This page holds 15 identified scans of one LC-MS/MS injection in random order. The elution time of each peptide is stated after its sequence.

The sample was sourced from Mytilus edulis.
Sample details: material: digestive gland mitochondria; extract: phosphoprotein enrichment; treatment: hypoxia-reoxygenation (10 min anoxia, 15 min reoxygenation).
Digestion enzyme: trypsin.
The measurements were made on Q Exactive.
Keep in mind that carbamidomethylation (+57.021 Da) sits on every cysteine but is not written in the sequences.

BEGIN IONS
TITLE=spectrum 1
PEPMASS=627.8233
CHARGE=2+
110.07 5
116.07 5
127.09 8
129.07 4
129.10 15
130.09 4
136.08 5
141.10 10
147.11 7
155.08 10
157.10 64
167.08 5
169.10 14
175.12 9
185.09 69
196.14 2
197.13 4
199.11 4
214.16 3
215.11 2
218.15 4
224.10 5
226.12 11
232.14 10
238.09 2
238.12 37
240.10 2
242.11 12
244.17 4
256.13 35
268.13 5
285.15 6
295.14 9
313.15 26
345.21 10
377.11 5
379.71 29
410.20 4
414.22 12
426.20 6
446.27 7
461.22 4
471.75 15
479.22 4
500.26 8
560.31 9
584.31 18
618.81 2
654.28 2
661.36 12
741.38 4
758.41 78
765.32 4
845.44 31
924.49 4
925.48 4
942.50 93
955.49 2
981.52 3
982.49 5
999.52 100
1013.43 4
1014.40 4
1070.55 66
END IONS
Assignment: SPAGPSPTNTIGR
Reliability: very high
Fragment matches: 127.09 [internal GP-CO], 129.07 [internal AG], 141.10 [internal PA-CO], 155.08 [internal GP], 157.10 [a2], 167.08 [b2-H2O], 169.10 [internal PA], 175.12 [y1], 185.09 [b2], 199.11 [internal PT], 215.11 [y2-NH3], 224.10 [internal GPS-H2O], 226.12 [internal PAG], 232.14 [y2], 238.12 [b3-H2O], 242.11 [internal GPS], 256.13 [b3], 285.15 [a4], 295.14 [b4-H2O], 313.15 [b4], 379.71 [y7++], 410.20 [b5], 414.22 [y8-H2O++], 446.27 [y4], 471.75 [y9++], 479.22 [b6-H2O], 500.26 [y10++], 560.31 [y5], 584.31 [y12++], 618.81 [precursor-H2O++], 661.36 [y6], 741.38 [y7-NH3], 758.41 [y7], 845.44 [y8], 924.49 [y9-H2O], 925.48 [y9-NH3], 942.50 [y9], 981.52 [y10-H2O], 982.49 [y10-NH3], 999.52 [y10], 1070.55 [y11]
RT: 35.8 min

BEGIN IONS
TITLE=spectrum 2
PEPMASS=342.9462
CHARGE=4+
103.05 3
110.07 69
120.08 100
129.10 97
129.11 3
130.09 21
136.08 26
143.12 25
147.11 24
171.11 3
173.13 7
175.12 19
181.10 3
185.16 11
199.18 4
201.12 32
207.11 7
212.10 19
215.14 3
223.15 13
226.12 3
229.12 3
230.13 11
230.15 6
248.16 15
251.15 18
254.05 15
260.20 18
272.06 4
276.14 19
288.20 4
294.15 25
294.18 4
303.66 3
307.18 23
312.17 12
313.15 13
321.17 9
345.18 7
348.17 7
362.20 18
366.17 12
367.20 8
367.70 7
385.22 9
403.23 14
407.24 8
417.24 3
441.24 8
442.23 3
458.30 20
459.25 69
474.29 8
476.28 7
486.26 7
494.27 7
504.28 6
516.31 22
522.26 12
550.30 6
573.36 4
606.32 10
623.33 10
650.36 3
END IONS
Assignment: IGVHLDKFPNTK
Reliability: very high
Fragment matches: 110.07 [immonium H], 120.08 [immonium F], 129.10 [y1-H2O], 130.09 [y1-NH3], 143.12 [a2], 147.11 [y1], 171.11 [b2], 201.12 [internal LD-CO], 212.10 [internal PN], 223.15 [internal HL-CO], 229.12 [internal LD], 230.13 [y4++], 230.15 [y2-H2O], 248.16 [y2], 251.15 [internal HL], 294.15 [internal GVH], 303.66 [y5++], 313.15 [internal PNT], 345.18 [y3-NH3], 362.20 [y3], 366.17 [internal HLD], 367.20 [y9+++], 407.24 [b4], 441.24 [y4-H2O], 442.23 [y4-NH3], 459.25 [y4], 494.27 [internal HLDK], 504.28 [internal LDKF], 550.30 [y9++], 606.32 [y5]
RT: 55.0 min

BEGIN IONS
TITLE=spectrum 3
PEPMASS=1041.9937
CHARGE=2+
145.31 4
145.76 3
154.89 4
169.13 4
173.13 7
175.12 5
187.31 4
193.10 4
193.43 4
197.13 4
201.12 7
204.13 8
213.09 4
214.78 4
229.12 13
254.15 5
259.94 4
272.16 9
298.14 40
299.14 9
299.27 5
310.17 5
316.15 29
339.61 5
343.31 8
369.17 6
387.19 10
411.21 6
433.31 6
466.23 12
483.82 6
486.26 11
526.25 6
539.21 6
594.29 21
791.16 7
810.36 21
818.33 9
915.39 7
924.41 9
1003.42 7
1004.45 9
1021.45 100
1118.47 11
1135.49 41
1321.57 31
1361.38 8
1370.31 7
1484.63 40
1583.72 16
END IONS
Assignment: LDSLAVYWNPNSEQFDGK
Reliability: very high
Fragment matches: 201.12 [a2], 204.13 [y2], 229.12 [b2], 254.15 [internal SLA-H2O], 272.16 [internal SLA], 298.14 [b3-H2O], 316.15 [b3], 387.19 [internal DSLA], 466.23 [y4], 594.29 [y5], 810.36 [y7], 924.41 [y8], 1021.45 [y9], 1118.47 [y10-NH3], 1135.49 [y10], 1321.57 [y11], 1484.63 [y12], 1583.72 [y13]
RT: 117.4 min

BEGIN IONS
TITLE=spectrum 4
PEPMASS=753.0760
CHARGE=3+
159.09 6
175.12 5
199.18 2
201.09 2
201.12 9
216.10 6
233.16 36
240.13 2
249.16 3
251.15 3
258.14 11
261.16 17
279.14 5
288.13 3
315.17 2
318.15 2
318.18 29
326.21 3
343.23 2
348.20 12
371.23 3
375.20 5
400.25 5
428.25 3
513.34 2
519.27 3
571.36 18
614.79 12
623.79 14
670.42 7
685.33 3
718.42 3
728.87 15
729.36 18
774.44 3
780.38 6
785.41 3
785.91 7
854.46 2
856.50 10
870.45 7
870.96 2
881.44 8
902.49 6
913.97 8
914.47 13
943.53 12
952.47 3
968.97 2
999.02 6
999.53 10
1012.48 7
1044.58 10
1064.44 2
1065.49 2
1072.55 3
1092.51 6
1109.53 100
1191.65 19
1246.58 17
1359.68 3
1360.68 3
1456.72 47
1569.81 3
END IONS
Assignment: LFGLSGLLPIHPMTYIEAER
Reliability: very high
Fragment matches: 175.12 [y1], 201.09 [internal EA], 233.16 [a2], 240.13 [internal GLS-H2O], 251.15 [internal IH], 258.14 [internal GLS], 261.16 [b2], 318.18 [b3], 348.20 [internal PIH], 371.23 [internal LSGL], 375.20 [y3], 614.79 [y10-H2O++], 623.79 [y10++], 728.87 [y12++], 729.36 [y12++ iso1], 780.38 [y6], 785.41 [y13++], 870.45 [y15++], 881.44 [y7], 913.97 [y16++], 914.47 [y16++ iso1], 999.02 [y18++], 1012.48 [y8], 1072.55 [y19++], 1092.51 [y9-NH3], 1109.53 [y9], 1246.58 [y10], 1359.68 [y11], 1360.68 [y11 iso1], 1456.72 [y12], 1569.81 [y13]
Apparently also in the isolation window: SINPDEAVAYGAAVQAAILSGDK (3+, m/z 754.05): 201.12 [b2], 315.17 [b3], 519.27 [y5], 774.44 [y8], 902.49 [y9]
RT: 142.4 min

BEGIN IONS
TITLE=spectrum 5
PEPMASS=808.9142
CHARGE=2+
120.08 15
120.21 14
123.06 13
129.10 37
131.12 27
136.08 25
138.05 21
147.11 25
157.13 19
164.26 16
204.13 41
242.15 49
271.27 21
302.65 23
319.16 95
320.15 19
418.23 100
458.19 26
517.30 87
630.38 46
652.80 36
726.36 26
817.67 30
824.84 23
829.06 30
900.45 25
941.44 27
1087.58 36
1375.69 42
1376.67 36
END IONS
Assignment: LQSNSSQNQIVVDGK
Reliability: very high
Fragment matches: 129.10 [y1-H2O], 147.11 [y1], 204.13 [y2], 242.15 [b2], 319.16 [y3], 418.23 [y4], 517.30 [y5], 630.38 [y6], 1087.58 [y10], 1375.69 [y13]
RT: 39.2 min

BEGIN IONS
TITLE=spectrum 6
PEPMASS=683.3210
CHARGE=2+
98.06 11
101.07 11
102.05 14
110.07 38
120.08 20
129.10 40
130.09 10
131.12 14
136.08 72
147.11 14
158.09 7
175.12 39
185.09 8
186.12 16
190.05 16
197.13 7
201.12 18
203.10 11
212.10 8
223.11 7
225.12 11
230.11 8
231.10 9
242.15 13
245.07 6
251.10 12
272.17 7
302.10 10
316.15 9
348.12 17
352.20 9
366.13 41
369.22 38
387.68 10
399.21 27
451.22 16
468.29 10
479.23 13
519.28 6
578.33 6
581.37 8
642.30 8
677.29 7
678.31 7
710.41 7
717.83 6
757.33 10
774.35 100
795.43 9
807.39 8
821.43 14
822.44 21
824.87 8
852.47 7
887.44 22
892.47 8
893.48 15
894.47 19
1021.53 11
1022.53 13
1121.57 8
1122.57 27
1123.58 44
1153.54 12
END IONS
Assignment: YSDILPYDHSR
Reliability: high
Fragment matches: 110.07 [immonium H], 136.08 [immonium Y], 158.09 [y1-NH3], 175.12 [y1], 223.11 [a2], 251.10 [b2], 316.15 [internal SDI], 348.12 [b3-H2O], 366.13 [b3], 387.68 [y6++], 399.21 [y3], 757.33 [y6-NH3], 774.35 [y6], 887.44 [y7]
RT: 64.5 min

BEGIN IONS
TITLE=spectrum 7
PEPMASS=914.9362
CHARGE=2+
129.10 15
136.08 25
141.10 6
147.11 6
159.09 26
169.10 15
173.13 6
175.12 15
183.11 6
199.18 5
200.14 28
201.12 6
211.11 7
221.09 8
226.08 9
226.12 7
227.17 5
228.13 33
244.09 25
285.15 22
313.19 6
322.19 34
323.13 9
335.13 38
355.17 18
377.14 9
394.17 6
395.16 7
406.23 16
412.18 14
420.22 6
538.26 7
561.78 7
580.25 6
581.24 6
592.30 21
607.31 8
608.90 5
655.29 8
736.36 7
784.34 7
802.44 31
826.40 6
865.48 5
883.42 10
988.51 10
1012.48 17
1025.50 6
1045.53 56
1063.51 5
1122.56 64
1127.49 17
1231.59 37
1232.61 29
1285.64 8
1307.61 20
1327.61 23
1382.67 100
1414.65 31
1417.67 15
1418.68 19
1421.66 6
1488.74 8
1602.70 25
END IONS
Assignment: ENPAWWGGEPIWSTAK
Reliability: very high
Fragment matches: 129.10 [y1-H2O], 147.11 [y1], 159.09 [immonium W], 200.14 [y2-H2O], 201.12 [y2-NH3], 226.08 [b2-H2O], 244.09 [b2], 323.13 [b3-H2O], 355.17 [internal PAW], 394.17 [b4-H2O], 395.16 [b4-NH3], 406.23 [y4], 412.18 [b4], 580.25 [b5-H2O], 581.24 [b5-NH3], 592.30 [y5], 607.31 [y11-H2O++], 736.36 [y13-NH3++], 784.34 [b6], 802.44 [y7], 988.51 [y9], 1045.53 [y10], 1231.59 [y11], 1417.67 [y12]
RT: 121.8 min

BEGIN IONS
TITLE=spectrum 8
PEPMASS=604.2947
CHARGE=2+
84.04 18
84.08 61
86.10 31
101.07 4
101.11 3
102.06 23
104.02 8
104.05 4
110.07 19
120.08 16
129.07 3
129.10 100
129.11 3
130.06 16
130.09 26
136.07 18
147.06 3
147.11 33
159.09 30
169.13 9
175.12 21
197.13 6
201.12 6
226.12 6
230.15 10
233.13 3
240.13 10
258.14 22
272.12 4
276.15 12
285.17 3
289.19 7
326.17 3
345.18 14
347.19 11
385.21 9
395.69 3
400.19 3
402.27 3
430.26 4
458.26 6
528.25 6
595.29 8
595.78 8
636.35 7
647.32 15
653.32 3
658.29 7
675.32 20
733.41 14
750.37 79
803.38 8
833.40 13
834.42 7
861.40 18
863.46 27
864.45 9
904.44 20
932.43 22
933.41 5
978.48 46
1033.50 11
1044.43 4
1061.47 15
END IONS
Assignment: QRDQFWAEK
Reliability: very high
Fragment matches: 84.04 [immonium E-H2O], 84.08 [immonium K-NH3], 101.07 [a1], 101.11 [immonium K], 102.06 [immonium E], 120.08 [immonium F], 129.10 [y1-H2O], 129.11 [immonium R], 130.09 [y1-NH3], 147.11 [y1], 159.09 [immonium W], 258.14 [y2-H2O], 276.15 [y2], 285.17 [b2], 347.19 [y3], 400.19 [b3], 528.25 [b4], 595.29 [precursor-H2O++], 595.78 [precursor-NH3++], 647.32 [a5], 658.29 [b5-NH3], 675.32 [b5], 833.40 [a6], 861.40 [b6], 904.44 [a7], 932.43 [b7], 1061.47 [b8]
Apparently also in the isolation window: TKDLPYSVER (2+, m/z 604.32): 175.12 [y1], 230.15 [b2], 345.18 [b3], 458.26 [b4], 653.32 [y5], 750.37 [y6], 863.46 [y7], 978.48 [y8]
RT: 43.5 min

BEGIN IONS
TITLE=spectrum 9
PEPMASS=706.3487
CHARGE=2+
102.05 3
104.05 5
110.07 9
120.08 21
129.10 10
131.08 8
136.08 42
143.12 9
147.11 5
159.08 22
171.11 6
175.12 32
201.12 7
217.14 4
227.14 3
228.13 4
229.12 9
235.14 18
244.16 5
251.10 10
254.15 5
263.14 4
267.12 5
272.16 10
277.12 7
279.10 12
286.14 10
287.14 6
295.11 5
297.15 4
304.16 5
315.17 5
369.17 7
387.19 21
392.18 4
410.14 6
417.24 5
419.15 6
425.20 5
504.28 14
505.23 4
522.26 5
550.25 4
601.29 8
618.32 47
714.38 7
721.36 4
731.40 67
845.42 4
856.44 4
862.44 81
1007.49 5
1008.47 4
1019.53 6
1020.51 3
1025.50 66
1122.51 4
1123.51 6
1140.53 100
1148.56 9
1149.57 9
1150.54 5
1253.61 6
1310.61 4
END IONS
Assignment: TGIDYMINSIER
Reliability: very high
Fragment matches: 102.05 [immonium E], 104.05 [immonium M], 131.08 [a2], 136.08 [immonium Y], 143.12 [internal GI-CO], 159.08 [b2], 171.11 [internal GI], 175.12 [y1], 201.12 [internal SI], 228.13 [internal IN], 229.12 [internal ID], 244.16 [a3], 251.10 [internal DY-CO], 254.15 [b3-H2O], 267.12 [internal YM-CO], 272.16 [b3], 279.10 [internal DY], 286.14 [internal GID], 287.14 [y2-NH3], 295.11 [internal YM], 297.15 [internal INS-H2O], 304.16 [y2], 315.17 [internal INS], 369.17 [b4-H2O], 387.19 [b4], 392.18 [internal IDY], 410.14 [internal DYM], 417.24 [y3], 504.28 [y4], 522.26 [a5], 550.25 [b5], 601.29 [y5-NH3], 618.32 [y5], 714.38 [y6-NH3], 731.40 [y6], 845.42 [y7-NH3], 862.44 [y7], 1007.49 [y8-H2O], 1008.47 [y8-NH3], 1025.50 [y8], 1123.51 [y9-NH3], 1140.53 [y9], 1253.61 [y10]
RT: 106.9 min

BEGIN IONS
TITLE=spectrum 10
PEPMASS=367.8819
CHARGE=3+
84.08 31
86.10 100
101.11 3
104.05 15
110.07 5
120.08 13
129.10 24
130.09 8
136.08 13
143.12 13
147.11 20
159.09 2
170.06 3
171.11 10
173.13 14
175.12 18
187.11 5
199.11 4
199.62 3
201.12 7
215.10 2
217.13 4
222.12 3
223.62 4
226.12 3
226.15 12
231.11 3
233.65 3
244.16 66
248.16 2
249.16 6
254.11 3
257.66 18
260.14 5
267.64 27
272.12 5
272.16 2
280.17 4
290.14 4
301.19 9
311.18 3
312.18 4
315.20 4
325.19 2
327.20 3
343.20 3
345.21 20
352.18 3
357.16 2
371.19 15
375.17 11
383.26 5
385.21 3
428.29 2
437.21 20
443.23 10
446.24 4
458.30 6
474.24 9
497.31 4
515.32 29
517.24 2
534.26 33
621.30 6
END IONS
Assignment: MKDVLGITPK
Reliability: very high
Fragment matches: 84.08 [immonium K-NH3], 86.10 [immonium L/I], 101.11 [immonium K], 104.05 [immonium M], 129.10 [y1-H2O], 130.09 [y1-NH3], 143.12 [internal LG-CO], 147.11 [y1], 171.11 [internal LG], 187.11 [internal DV-CO], 199.11 [internal TP], 215.10 [internal DV], 226.15 [y2-H2O], 244.16 [y2], 249.16 [y5-H2O++], 260.14 [b2], 272.16 [internal GIT], 327.20 [y3-H2O], 343.20 [internal KDV], 345.21 [y3], 357.16 [b3-H2O], 375.17 [b3], 383.26 [internal VLGI], 385.21 [internal DVLG], 446.24 [a4], 474.24 [b4], 497.31 [y5-H2O], 515.32 [y5]
RT: 56.7 min

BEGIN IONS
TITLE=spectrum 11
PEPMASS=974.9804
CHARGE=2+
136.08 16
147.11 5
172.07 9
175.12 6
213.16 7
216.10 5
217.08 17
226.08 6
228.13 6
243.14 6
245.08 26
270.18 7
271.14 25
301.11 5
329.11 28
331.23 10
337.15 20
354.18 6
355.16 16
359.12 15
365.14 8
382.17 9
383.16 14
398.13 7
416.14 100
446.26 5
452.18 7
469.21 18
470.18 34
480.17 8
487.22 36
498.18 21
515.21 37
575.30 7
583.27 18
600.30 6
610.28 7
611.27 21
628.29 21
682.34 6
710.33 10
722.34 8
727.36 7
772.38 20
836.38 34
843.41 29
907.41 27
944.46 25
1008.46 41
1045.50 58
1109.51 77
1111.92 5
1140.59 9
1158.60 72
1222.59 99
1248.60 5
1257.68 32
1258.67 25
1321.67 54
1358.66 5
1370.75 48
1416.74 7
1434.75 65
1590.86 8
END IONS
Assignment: DENGVLVLTTANM[Oxidation]EDALK
Reliability: very high
Fragment matches: 147.11 [y1], 172.07 [internal NG], 213.16 [internal VL], 217.08 [a2], 245.08 [b2], 270.18 [internal GVL], 271.14 [internal NGV], 301.11 [internal ENG], 331.23 [y3], 359.12 [b3], 398.13 [b4-H2O], 416.14 [b4], 446.26 [y4], 487.22 [a5], 498.18 [b5-NH3], 515.21 [b5], 575.30 [y5], 600.30 [a6], 610.28 [b6-H2O], 611.27 [b6-NH3], 628.29 [b6], 710.33 [b7-NH3], 722.34 [y6], 727.36 [b7], 772.38 [y7-CH4SO], 836.38 [y7], 907.41 [y8], 944.46 [y9-CH4SO], 1008.46 [y9], 1109.51 [y10], 1158.60 [y11-CH4SO], 1222.59 [y11], 1321.67 [y12], 1370.75 [y13-CH4SO], 1416.74 [y13-H2O], 1434.75 [y13]
RT: 104.8 min

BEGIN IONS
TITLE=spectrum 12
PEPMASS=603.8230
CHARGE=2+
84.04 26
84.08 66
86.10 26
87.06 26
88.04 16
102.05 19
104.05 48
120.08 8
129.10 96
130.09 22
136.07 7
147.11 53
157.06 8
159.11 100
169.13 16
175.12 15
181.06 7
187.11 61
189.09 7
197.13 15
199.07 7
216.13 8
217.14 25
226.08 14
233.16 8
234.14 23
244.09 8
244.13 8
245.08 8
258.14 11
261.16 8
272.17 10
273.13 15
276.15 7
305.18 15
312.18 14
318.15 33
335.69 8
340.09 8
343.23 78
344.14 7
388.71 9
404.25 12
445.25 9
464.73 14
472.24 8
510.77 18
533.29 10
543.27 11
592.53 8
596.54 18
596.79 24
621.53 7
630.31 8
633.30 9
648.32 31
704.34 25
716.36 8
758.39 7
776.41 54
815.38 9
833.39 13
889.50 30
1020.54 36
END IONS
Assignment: SVMIKDEVASK
Reliability: very high
Fragment matches: 84.04 [immonium E-H2O], 84.08 [immonium K-NH3], 86.10 [immonium L/I], 88.04 [immonium D], 102.05 [immonium E], 104.05 [immonium M], 129.10 [y1-H2O], 130.09 [y1-NH3], 147.11 [y1], 159.11 [a2], 187.11 [b2], 216.13 [y2-H2O], 234.14 [y2], 244.13 [internal KD], 245.08 [internal DE], 258.14 [y5-H2O++], 305.18 [y3], 318.15 [b3], 344.14 [internal DEV], 388.71 [y7++], 404.25 [y4], 445.25 [y8++], 472.24 [internal KDEV], 510.77 [y9++], 533.29 [y5], 630.31 [y6-H2O], 648.32 [y6], 758.39 [y7-H2O], 776.41 [y7], 889.50 [y8], 1020.54 [y9]
RT: 35.0 min

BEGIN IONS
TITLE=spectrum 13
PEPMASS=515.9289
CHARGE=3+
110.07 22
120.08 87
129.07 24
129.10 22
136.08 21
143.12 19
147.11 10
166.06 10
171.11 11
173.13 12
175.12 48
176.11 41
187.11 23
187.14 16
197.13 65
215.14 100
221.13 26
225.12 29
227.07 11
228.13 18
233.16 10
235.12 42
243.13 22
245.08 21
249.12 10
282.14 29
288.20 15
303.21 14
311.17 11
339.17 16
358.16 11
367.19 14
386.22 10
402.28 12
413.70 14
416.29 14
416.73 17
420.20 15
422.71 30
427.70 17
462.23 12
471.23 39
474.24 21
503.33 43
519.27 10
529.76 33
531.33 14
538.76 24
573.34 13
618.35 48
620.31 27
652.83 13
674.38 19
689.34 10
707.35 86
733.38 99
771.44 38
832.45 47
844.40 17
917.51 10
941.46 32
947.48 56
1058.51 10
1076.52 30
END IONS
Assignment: EIGGLEDVDDTVKR
Reliability: very high
Fragment matches: 143.12 [internal IG-CO], 171.11 [internal IG], 175.12 [y1], 215.14 [a2], 225.12 [b2-H2O], 227.07 [internal ED-H2O], 228.13 [internal IGG], 243.13 [b2], 245.08 [internal ED], 282.14 [b3-H2O], 303.21 [y2], 339.17 [b4-H2O], 358.16 [internal LED], 367.19 [y6++], 402.28 [y3], 416.73 [y7++], 474.24 [y8++], 503.33 [y4], 529.76 [y9-H2O++], 538.76 [y9++], 618.35 [y5], 733.38 [y6], 832.45 [y7], 947.48 [y8], 1058.51 [y9-H2O], 1076.52 [y9]
RT: 71.5 min

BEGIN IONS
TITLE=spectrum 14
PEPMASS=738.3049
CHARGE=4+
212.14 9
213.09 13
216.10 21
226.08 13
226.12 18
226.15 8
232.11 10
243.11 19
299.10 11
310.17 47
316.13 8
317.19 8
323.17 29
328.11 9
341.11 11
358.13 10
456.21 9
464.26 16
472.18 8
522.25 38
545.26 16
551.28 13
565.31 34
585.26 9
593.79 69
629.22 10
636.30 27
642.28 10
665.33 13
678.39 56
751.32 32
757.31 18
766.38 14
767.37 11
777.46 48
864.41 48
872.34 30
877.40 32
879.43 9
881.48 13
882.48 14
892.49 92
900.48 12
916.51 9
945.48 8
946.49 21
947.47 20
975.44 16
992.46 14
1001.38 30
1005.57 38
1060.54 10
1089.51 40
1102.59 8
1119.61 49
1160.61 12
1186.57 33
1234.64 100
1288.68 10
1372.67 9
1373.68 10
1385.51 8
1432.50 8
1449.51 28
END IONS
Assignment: KPDDWDDEM[Oxidation]DGEWEPPQIDNPDYK
Reliability: very high
Fragment matches: 226.15 [b2], 310.17 [y2], 323.17 [b3-H2O], 328.11 [internal PDD], 456.21 [b4], 522.25 [y4], 545.26 [y9++], 593.79 [y10++], 636.30 [y5], 642.28 [b5], 751.32 [y6], 757.31 [b6], 864.41 [y7], 872.34 [b7], 975.44 [y8-NH3], 992.46 [y8], 1001.38 [b8], 1089.51 [y9], 1186.57 [y10], 1385.51 [b12-CH4SO], 1449.51 [b12]
RT: 103.6 min

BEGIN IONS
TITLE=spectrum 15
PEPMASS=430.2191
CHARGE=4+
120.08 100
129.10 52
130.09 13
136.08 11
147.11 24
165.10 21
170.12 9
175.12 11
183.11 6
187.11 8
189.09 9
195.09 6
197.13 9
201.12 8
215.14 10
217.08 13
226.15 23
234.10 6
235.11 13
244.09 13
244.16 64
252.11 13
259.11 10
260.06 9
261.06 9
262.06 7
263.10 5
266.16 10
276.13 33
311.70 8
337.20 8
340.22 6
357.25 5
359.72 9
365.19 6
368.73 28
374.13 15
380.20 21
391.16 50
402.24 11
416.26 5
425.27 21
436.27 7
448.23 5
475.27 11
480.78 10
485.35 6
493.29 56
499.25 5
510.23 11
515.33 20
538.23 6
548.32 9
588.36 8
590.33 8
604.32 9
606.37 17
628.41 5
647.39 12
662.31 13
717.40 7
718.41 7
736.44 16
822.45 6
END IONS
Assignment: FQDFDSELGGHKIPK
Reliability: very high
Fragment matches: 120.08 [immonium F], 129.10 [y1-H2O], 130.09 [y1-NH3], 147.11 [y1], 189.09 [internal SE-CO], 195.09 [internal GH], 217.08 [internal SE], 235.11 [internal DF-CO], 244.09 [internal QD], 244.16 [y2], 252.11 [internal GGH], 259.11 [b2-NH3], 263.10 [internal DF], 266.16 [internal HK], 276.13 [b2], 311.70 [y5++], 340.22 [y6++], 357.25 [y3], 365.19 [internal LGGH], 368.73 [y7++], 374.13 [b3-NH3], 380.20 [internal GGHK], 391.16 [b3], 425.27 [y8++], 436.27 [internal GHKI], 480.78 [y9-H2O++], 485.35 [y4], 510.23 [a4], 538.23 [b4], 736.44 [y7]
Apparently also in the isolation window: KPDGTYIINLR (3+, m/z 430.58): 175.12 [y1], 226.15 [b2], 402.24 [y3], 499.25 [b5], 515.33 [y4], 628.41 [y5], 662.31 [b6]
RT: 67.5 min